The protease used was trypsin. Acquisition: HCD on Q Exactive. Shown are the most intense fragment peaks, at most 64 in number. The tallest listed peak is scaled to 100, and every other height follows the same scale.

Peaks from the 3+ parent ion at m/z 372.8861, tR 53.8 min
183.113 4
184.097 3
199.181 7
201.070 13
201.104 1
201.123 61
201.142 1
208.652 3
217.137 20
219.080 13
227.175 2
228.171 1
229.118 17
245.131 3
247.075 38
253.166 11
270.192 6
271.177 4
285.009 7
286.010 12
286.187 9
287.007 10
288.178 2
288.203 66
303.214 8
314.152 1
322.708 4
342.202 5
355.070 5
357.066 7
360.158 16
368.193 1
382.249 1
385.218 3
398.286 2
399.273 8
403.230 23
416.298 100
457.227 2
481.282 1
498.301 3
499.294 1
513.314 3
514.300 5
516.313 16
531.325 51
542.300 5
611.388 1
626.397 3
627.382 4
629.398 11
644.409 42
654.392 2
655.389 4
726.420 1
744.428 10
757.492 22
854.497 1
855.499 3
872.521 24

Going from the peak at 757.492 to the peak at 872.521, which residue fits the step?
The gap is 115.029, which matches aspartate (D), residue mass 115.027.

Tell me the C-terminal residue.
K = lysine.

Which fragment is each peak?
303.214 → y2 +RK
416.298 → y3 +L
208.652 → y3²⁺
531.325 → y4 +D
644.409 → y5 +L
322.708 → y5²⁺
757.492 → y6 +L
872.521 → y7 +D
245.131 → b2 +IM
360.158 → b3 +D
286.187 → y2-NH3
398.286 → y3-H2O
399.273 → y3-NH3
513.314 → y4-H2O
514.300 → y4-NH3
626.397 → y5-H2O
627.382 → y5-NH3
855.499 → y7-NH3
217.137 → a2
199.181 → internal-LL-CO
201.123 → internal-DL-CO
219.080 → internal-MD-CO
227.175 → internal-LL
229.118 → internal-DL
247.075 → internal-MD
270.192 → internal-LR
342.202 → internal-DLL
385.218 → internal-DLR
457.227 → internal-DLLD
498.301 → internal-LDLR

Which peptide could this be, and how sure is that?
#1 IMDLLDLRK | 99%

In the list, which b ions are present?
b2 and b3.

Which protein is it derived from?
MIF4G domain-containing protein (LMXM_16_1600, E9AQX3), residues 275 to 283.

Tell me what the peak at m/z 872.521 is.
The identity of the m/z 872.521 peak is y7: the last 7 residues (DLLDLRK), charge 1+.